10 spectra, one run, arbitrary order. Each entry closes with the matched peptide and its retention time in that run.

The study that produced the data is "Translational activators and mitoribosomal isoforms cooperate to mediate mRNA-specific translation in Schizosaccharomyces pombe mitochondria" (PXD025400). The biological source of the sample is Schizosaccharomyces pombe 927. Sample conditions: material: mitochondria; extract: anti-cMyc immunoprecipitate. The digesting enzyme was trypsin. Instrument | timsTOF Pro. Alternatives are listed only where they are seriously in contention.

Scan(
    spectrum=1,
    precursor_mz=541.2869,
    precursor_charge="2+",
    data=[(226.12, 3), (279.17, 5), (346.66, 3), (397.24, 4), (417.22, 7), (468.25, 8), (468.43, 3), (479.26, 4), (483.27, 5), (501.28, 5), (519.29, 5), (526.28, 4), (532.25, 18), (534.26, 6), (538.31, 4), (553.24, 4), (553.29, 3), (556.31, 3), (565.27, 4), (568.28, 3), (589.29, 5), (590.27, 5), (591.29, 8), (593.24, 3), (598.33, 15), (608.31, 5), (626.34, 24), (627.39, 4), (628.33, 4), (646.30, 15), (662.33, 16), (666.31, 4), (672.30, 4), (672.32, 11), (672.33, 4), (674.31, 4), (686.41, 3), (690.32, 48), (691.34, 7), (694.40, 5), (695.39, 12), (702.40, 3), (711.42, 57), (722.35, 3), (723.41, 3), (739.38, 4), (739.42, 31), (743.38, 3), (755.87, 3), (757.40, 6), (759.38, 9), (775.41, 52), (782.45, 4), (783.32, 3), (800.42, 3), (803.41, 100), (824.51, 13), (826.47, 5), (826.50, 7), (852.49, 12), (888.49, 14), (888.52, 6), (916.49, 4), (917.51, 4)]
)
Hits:
- RIM(ox)DGTLLF (confident)
Interpreted peaks:
ion	m/z
y2	279.17
b3	417.22
b4-CH4SO	468.25
b4	532.25
b5	589.29
a6	662.33
b6-H2O	672.32
b6	690.32
a7	775.41
b7	803.41
b8-CH4SO	852.49
a8	888.49
b8	916.49
Recorded at 72.5 min

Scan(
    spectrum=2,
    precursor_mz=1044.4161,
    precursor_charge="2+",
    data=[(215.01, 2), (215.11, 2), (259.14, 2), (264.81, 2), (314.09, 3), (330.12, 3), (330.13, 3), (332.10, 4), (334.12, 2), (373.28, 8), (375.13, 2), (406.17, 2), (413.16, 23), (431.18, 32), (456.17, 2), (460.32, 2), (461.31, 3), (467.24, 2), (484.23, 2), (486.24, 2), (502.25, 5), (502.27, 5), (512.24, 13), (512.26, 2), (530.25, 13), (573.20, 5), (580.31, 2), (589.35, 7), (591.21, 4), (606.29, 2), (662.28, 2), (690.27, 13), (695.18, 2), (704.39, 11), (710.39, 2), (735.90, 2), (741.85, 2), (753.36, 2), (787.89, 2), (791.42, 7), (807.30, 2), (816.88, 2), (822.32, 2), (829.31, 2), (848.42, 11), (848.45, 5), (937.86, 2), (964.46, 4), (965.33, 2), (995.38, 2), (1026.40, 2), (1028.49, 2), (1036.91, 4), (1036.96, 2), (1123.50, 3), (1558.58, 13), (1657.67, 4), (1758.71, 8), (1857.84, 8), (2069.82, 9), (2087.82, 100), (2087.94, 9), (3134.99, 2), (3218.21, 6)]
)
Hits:
- VDDTVC(cam)DC(cam)C(cam)DGSDESLIK (confident)
Interpreted peaks:
ion	m/z
b2	215.11
b3	330.13
y3	373.28
b4-H2O	413.16
b4	431.18
y4	460.32
b5-H2O	512.24
b5	530.25
y5	589.35
a6	662.28
b6	690.27
y6	704.39
y7	791.42
y8	848.42
b8	965.33
y10	1123.50
y13	1558.58
y14	1657.67
y15	1758.71
prec	2087.82
Recorded at 58.4 min

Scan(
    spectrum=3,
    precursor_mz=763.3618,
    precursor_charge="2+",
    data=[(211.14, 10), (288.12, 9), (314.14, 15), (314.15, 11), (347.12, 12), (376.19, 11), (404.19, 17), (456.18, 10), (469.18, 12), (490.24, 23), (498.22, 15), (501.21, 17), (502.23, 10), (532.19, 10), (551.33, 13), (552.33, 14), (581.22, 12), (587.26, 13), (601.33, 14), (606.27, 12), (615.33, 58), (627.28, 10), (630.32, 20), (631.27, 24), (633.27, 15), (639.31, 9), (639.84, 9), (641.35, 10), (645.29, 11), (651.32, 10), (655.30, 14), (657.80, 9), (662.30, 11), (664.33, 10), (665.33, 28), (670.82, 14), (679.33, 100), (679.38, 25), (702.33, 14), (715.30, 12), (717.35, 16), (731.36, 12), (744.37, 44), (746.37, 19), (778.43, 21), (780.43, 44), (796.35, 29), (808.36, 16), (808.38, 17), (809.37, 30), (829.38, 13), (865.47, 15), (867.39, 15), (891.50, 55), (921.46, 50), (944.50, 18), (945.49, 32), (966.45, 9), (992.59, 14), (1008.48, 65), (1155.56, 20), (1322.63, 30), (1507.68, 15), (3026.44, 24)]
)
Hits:
- NAQGFSLEPIM(ox)M(ox)R (confident)
Interpreted peaks:
ion	m/z
b3	314.14
AQGF internal	404.19
b5-NH3	501.21
b6-H2O	587.26
y5-CH4SO	615.33
y5-NH3	662.30
y11++	670.82
y5	679.33
prec-CH4SO++	731.36
y6-CH4SO	744.37
y6	808.36
b8-H2O	829.38
y7	921.46
y8	1008.48
y9	1155.56
y11-H2O	1322.63
Recorded at 64.5 min

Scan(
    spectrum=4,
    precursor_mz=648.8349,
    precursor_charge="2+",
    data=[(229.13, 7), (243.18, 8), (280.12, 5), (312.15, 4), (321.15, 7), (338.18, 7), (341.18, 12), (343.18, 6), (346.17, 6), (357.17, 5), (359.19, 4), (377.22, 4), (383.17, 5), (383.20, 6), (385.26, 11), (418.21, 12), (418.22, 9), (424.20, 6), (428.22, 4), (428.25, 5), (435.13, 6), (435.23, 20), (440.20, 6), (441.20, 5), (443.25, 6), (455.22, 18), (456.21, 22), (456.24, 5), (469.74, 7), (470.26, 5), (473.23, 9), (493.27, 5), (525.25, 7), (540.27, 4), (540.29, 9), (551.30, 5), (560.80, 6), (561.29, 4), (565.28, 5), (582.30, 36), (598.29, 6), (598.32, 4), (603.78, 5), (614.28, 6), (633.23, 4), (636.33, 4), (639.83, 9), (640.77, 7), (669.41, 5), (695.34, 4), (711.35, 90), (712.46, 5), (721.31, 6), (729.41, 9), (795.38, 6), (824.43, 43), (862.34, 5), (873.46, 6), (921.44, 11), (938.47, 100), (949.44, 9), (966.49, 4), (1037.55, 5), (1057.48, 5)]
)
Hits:
- ASTVNIEFPYR (confident)
Interpreted peaks:
ion	m/z
y2-NH3	321.15
y2	338.18
b4-H2O	341.18
NIE internal	357.17
b4	359.19
y3-NH3	418.21
TVNI internal	428.25
y3	435.23
b5-H2O	455.22
b5-NH3	456.21
VNIE internal	456.24
y7++	469.74
b5	473.23
y9-H2O++	560.80
y9-NH3++	561.29
y4-NH3	565.28
y4	582.30
prec-H2O++	639.83
y5	711.35
y6	824.43
y7-NH3	921.44
y7	938.47
y8	1037.55
Recorded at 69.2 min

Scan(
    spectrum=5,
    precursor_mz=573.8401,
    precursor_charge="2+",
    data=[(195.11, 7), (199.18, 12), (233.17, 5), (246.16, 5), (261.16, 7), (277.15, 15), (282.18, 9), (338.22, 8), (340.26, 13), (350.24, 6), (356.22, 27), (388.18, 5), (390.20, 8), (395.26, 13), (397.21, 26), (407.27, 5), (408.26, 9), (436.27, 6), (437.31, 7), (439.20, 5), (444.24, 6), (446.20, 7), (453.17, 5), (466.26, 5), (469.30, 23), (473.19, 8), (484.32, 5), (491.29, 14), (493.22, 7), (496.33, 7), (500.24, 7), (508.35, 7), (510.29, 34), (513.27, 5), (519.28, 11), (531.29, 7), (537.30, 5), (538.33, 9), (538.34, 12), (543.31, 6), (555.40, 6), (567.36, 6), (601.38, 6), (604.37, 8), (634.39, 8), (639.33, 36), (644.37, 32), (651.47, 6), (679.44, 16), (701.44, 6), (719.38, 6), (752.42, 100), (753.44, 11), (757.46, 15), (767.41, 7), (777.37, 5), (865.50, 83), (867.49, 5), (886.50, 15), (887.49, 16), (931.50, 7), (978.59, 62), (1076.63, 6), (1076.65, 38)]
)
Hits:
- APLILELYSK (confident)
Interpreted peaks:
ion	m/z
b3	282.18
LIL internal	340.26
ILE internal	356.22
b4	395.26
y3	397.21
PLIL internal	437.31
LILE internal	469.30
ELYS internal	493.22
b5	508.35
y4	510.29
LELY internal	519.28
y9++	538.33
y5	639.33
PLILEL internal	679.44
y6	752.42
y7	865.50
y8	978.59
Likely co-fragmented peptide: IFEILEQVR/2 at m/z 573.83, with b2 261.16, b3 390.20, y4 531.29, y5 644.37, y6 757.46, y7 886.50
Recorded at 81.0 min

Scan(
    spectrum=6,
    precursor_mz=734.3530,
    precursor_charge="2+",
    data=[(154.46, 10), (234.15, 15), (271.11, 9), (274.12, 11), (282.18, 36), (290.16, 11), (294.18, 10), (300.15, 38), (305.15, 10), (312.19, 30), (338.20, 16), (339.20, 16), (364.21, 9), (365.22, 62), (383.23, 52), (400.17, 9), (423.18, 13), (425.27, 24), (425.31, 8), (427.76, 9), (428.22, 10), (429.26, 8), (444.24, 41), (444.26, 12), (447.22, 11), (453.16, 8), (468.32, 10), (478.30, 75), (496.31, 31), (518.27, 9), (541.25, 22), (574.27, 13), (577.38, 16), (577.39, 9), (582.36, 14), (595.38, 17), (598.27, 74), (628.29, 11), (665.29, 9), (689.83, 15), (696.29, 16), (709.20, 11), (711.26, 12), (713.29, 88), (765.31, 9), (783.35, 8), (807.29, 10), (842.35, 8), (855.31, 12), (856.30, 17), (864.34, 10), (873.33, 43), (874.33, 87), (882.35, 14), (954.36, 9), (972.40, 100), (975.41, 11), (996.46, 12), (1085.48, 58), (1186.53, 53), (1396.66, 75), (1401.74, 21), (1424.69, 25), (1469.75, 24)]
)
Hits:
- APLTIVC(cam)DGC(cam)FSK (confident)
Interpreted peaks:
ion	m/z
y2	234.15
b3	282.18
PLT-H2O internal	294.18
PLT internal	312.19
b4-H2O	365.22
b4	383.23
PLTI internal	425.27
a5	468.32
b5-H2O	478.30
b5	496.31
y4	541.25
b6-H2O	577.38
b6	595.38
y5	598.27
y12-H2O++	689.83
y6	713.29
y7-H2O	855.31
y7-NH3	856.30
y7	873.33
y8	972.40
y9	1085.48
y10	1186.53
y12	1396.66
Recorded at 65.9 min

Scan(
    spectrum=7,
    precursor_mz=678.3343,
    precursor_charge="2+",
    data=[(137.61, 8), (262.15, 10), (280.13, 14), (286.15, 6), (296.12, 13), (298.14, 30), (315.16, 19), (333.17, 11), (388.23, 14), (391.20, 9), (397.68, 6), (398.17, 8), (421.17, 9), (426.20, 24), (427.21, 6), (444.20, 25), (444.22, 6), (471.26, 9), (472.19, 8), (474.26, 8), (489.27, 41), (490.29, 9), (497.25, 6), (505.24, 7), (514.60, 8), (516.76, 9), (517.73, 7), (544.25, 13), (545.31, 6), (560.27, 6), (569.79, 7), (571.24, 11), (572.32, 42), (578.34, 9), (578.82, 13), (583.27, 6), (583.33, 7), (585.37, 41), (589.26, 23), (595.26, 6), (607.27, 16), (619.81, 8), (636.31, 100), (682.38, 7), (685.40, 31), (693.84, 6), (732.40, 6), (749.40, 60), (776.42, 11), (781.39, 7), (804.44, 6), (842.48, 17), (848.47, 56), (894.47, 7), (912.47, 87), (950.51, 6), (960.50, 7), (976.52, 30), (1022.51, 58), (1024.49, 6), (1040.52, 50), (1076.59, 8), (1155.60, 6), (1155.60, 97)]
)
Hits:
- ESVQYLM(ox)TGGVR (confident)
Interpreted peaks:
ion	m/z
b3-H2O	298.14
y4	388.23
b4-H2O	426.20
y5-H2O	471.26
y5	489.27
y6-CH4SO	572.32
b5-H2O	589.26
b5	607.27
y6	636.31
y7-CH4SO	685.40
y7	749.40
y8-CH4SO	848.47
y8	912.47
y9-CH4SO	976.52
y9-H2O	1022.51
y9	1040.52
Recorded at 52.7 min

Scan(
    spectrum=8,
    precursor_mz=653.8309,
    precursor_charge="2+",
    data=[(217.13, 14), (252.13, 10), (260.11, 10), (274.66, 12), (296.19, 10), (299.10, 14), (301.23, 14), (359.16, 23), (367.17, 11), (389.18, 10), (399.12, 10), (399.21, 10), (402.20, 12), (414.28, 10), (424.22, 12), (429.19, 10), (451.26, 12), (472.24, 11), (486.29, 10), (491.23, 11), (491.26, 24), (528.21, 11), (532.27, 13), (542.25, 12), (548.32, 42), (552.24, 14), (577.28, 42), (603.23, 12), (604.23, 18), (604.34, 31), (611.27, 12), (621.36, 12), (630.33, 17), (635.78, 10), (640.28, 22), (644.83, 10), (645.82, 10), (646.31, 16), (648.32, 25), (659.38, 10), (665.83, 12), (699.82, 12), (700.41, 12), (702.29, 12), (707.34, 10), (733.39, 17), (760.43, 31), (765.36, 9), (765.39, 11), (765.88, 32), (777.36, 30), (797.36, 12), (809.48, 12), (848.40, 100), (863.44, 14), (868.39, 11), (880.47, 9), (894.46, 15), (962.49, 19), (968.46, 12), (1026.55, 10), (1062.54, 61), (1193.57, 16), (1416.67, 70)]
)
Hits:
- LMTLAEASEDVK (confident)
Interpreted peaks:
ion	m/z
a2	217.13
y7++	389.18
y4-H2O	472.24
y5	577.28
prec-H2O++	644.83
y6	648.32
y7	777.36
y8	848.40
y10	1062.54
y11	1193.57
Recorded at 62.8 min

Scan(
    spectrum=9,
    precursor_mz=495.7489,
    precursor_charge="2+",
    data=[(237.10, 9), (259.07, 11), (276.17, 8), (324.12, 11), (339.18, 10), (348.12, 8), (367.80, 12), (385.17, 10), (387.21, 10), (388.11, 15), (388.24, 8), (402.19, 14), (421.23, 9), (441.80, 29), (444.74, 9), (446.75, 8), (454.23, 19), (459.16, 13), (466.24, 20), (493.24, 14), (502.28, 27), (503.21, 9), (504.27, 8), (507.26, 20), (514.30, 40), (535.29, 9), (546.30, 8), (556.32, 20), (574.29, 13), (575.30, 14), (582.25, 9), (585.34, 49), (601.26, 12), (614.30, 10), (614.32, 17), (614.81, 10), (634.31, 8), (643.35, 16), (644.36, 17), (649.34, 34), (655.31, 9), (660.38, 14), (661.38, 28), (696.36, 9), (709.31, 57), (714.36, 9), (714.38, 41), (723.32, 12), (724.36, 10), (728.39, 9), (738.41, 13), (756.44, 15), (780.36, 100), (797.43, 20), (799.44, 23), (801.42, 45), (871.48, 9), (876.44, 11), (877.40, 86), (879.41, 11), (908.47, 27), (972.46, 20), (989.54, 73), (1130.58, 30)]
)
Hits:
- IPATDQSMK (confident)
Interpreted peaks:
ion	m/z
PATD internal	385.17
y4	493.24
y6	709.31
y7	780.36
y8	877.40
Recorded at 33.3 min

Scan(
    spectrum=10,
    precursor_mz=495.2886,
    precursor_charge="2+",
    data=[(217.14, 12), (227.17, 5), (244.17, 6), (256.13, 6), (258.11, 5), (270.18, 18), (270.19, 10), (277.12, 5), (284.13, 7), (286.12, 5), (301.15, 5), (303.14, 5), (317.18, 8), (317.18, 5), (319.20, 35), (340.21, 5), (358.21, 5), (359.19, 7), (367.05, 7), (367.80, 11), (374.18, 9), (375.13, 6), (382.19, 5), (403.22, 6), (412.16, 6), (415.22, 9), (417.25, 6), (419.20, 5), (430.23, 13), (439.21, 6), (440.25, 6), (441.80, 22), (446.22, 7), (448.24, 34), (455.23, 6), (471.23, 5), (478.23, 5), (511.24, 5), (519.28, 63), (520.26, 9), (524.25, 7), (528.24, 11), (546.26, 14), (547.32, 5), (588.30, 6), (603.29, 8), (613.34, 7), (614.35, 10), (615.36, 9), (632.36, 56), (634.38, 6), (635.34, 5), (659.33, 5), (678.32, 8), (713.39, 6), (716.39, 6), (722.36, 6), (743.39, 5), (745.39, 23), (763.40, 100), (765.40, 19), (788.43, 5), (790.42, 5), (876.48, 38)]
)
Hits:
- ILMIAETAK (confident)
Interpreted peaks:
ion	m/z
b2	227.17
y3	319.20
b3-H2O	340.21
IAET internal	415.22
y4-H2O	430.23
y4	448.24
y5	519.28
y6-H2O	614.35
y6	632.36
y7-H2O	745.39
y7	763.40
y8	876.48
Recorded at 58.0 min